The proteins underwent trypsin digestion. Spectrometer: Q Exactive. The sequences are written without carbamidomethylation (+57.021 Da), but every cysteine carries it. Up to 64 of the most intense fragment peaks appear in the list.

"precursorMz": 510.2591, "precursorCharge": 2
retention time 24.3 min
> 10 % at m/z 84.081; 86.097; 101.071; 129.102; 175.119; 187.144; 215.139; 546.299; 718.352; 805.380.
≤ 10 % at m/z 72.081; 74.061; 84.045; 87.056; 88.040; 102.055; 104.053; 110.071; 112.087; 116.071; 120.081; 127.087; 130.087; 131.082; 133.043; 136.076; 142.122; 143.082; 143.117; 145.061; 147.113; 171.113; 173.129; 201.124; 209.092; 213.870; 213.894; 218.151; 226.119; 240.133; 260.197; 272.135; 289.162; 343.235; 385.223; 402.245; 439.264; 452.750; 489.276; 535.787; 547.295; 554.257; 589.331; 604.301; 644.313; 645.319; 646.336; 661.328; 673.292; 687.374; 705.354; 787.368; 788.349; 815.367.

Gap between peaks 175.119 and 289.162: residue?
A gap of 114.043 fits asparagine (N), residue mass 114.043.

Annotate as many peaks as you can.
175.119 (y1); 289.162 (y2); 402.245 (y3); 489.276 (y4); 546.299 (y5); 661.328 (y6); 718.352 (y7); 805.380 (y8); 215.139 (b2); 272.135 (y2-17); 385.223 (y3-17); 787.368 (y8-18); 788.349 (y8-17); 74.061 (a1); 187.144 (a2); 145.061 (internal SG); 173.129 (internal LS-28); 201.124 (internal LS); 86.097 (L/I immonium); 87.056 (N immonium); 88.040 (D immonium); 112.087 (R-17 immonium)

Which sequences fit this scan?
* TLSGDGSLNR: firm, 99%